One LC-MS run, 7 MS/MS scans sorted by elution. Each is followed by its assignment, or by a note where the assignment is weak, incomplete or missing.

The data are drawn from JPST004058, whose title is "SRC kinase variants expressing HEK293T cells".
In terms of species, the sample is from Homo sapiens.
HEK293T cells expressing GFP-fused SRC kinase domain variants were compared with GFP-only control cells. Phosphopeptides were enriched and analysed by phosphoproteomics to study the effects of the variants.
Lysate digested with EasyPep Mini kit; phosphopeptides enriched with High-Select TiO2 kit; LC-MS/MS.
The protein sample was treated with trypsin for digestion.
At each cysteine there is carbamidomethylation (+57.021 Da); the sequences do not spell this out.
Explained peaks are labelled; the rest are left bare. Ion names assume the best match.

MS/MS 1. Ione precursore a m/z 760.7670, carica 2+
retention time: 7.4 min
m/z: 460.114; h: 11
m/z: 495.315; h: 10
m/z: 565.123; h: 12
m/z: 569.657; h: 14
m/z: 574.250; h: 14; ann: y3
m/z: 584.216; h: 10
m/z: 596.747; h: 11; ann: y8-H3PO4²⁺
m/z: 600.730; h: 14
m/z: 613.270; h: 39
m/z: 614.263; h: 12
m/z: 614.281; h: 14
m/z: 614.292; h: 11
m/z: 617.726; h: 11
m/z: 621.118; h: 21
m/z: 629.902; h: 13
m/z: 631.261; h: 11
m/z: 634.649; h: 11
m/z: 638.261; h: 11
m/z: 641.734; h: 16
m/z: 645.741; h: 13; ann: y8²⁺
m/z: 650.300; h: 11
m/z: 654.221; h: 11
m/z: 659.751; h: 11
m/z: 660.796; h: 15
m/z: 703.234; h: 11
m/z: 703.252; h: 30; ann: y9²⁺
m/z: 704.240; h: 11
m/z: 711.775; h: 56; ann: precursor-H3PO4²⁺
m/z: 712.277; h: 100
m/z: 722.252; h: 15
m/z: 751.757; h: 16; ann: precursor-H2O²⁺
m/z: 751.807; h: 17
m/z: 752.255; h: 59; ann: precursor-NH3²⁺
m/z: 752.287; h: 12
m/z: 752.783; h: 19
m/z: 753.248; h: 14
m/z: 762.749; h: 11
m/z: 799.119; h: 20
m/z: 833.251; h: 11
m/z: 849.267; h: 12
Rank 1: DDYS(ph)RDDY(ph)RR (weak); else DDY(ph)SRDDY(ph)RR (very weak)
The doubt is over which residue is modified.
Protein match: Eukaryotic translation initiation factor 4B (EIF4B, P23588) | Observed mass: 1519.519 Da

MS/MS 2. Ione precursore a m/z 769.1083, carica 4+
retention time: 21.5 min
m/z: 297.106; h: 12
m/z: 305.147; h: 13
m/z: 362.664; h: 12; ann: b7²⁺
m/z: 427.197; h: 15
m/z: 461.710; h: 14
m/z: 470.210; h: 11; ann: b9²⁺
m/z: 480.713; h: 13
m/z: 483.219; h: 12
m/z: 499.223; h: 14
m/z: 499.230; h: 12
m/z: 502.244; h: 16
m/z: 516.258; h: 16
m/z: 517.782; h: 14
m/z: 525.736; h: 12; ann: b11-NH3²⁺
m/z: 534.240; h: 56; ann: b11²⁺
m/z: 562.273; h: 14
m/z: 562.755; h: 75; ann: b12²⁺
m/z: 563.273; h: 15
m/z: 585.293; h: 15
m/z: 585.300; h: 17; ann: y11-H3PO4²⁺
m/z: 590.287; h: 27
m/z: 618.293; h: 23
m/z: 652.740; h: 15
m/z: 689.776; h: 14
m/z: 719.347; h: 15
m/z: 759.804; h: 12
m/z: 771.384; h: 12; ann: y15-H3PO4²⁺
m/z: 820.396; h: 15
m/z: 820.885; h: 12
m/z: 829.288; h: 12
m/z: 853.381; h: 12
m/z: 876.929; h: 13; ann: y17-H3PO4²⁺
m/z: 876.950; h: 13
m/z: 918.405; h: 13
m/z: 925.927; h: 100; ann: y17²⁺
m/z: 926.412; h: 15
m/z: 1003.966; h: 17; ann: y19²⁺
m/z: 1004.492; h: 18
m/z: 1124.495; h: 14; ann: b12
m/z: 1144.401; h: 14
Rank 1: EHASIDAQSGAGVPNPSTSAS(ph)PKKS(ph)PPPAK (weak)
Observed mass: 3072.404 Da

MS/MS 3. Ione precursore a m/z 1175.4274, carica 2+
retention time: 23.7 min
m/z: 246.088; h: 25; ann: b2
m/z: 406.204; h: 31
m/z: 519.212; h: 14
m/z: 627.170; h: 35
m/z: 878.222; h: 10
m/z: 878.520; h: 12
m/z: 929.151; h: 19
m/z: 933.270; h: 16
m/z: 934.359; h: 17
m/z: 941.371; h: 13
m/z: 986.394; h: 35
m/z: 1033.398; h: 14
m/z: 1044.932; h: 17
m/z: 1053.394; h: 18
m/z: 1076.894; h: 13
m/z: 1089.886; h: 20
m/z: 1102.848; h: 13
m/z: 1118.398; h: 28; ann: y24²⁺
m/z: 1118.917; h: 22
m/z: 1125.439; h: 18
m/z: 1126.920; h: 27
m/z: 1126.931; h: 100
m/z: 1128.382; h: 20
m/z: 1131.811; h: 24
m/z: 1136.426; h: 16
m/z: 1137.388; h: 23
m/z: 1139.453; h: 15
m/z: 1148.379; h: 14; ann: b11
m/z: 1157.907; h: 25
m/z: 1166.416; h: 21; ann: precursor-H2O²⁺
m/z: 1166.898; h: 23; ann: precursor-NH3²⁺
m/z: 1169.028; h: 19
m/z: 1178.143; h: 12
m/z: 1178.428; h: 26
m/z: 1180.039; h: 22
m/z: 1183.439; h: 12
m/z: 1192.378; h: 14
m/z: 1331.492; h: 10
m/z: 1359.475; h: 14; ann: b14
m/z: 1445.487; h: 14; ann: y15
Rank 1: NMGGPYGGGNY(ph)GPGGSGGSGGY(ph)GGR (weak); else NMGGPYGGGNY(ph)GPGGSGGS(ph)GGYGGR (very weak); else NMGGPYGGGNY(ph)GPGGS(ph)GGSGGYGGR (very weak); else NMGGPYGGGNYGPGGSGGS(ph)GGY(ph)GGR (very weak)
The doubt is over which residue is modified.
Observed mass: 2348.840 Da

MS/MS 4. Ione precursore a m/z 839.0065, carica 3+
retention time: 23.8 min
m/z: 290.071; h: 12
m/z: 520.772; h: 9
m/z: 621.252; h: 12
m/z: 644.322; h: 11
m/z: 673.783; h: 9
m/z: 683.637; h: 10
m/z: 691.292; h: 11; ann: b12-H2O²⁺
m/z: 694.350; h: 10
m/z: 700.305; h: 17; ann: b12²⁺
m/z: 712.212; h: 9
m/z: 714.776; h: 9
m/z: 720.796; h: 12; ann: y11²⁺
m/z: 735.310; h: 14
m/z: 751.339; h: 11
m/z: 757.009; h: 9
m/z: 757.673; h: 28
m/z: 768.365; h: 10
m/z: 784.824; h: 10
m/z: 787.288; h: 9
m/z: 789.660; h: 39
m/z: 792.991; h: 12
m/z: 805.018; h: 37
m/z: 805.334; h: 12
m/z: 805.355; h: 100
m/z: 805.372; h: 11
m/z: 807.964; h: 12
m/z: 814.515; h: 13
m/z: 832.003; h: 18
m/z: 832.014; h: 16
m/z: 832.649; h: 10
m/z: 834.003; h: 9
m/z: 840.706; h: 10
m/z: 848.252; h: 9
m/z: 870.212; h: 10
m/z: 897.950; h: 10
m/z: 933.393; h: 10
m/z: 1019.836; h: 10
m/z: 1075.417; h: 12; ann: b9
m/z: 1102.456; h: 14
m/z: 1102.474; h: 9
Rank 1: Y(ph)RTTSSANNPNLMYQDECDR (very weak); else YRTTSS(ph)ANNPNLMYQDECDR (very weak); else YRTTS(ph)SANNPNLMYQDECDR (very weak); else YRTT(ph)SSANNPNLMYQDECDR (very weak)
The doubt is over which residue is modified.
Observed mass: 2513.998 Da

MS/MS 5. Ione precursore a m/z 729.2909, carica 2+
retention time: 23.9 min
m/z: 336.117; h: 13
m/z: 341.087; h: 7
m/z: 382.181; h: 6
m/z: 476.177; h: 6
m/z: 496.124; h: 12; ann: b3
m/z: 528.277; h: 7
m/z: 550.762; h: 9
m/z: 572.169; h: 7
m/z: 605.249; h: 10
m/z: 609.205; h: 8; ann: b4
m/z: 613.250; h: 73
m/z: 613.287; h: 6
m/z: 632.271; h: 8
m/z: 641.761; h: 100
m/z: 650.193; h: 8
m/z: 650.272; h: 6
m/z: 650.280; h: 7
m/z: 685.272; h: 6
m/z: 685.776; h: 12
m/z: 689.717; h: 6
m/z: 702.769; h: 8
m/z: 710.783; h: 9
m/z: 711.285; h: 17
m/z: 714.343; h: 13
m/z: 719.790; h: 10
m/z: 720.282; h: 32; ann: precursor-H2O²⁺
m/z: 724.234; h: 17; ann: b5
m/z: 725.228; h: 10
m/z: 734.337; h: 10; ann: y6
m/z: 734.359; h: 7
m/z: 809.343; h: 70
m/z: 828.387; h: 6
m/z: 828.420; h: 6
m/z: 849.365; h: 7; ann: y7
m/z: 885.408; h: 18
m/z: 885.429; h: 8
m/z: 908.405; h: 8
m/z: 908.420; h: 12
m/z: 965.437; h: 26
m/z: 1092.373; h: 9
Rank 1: Y(ph)DHLDPTEMEK (strong)
Matched intensity: 14% | Protein match: Heat shock 70 kDa protein 4L (HSPA4L, O95757) | Observed mass: 1456.567 Da

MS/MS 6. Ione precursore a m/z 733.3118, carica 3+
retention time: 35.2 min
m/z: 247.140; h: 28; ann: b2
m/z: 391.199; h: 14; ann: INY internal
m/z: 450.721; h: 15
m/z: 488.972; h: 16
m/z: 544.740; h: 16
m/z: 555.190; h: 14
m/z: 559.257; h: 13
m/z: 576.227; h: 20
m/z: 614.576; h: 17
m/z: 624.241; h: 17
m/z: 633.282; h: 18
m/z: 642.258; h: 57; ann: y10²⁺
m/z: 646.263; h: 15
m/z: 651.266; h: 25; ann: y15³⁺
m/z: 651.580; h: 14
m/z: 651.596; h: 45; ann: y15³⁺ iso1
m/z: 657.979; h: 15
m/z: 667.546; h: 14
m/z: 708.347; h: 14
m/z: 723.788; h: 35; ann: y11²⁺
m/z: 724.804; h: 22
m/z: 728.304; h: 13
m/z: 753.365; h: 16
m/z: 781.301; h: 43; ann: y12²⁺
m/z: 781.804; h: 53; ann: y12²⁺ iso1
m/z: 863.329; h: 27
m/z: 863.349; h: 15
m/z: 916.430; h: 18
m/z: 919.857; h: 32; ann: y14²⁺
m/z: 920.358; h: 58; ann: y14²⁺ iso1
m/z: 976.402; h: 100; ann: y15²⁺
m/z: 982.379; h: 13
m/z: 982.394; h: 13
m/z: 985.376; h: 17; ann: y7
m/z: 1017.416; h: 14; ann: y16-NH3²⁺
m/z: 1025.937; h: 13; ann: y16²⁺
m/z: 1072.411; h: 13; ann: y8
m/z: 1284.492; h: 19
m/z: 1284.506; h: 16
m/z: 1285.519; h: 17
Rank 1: FVINYDYPNSSEDY(ph)VHR (very strong)
Matched intensity: 57% | Protein match: Probable ATP-dependent RNA helicase DDX17 (DDX17, Q92841) | Observed mass: 2196.914 Da

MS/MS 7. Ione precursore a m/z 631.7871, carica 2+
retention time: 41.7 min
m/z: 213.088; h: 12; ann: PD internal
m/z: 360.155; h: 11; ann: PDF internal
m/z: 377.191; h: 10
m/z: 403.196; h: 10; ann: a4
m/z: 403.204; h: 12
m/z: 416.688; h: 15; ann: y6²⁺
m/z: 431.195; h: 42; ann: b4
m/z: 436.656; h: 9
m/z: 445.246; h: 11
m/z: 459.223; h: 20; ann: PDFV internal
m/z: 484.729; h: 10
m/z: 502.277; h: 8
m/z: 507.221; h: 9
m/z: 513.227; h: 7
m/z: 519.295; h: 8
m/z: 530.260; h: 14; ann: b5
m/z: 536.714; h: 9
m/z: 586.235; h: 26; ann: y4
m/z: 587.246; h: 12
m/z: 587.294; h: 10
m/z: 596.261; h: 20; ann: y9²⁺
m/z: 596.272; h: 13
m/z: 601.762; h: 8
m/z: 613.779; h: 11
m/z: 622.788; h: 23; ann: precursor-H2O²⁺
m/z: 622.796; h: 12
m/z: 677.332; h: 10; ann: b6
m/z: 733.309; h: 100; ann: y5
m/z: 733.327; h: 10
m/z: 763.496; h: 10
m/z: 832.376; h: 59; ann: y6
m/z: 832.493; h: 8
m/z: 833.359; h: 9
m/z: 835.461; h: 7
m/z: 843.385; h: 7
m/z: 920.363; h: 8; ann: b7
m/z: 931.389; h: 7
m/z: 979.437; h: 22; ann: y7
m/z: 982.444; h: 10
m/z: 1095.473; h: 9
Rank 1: APDFVFY(ph)APR (very strong)
Matched intensity: 62% | Observed mass: 1261.560 Da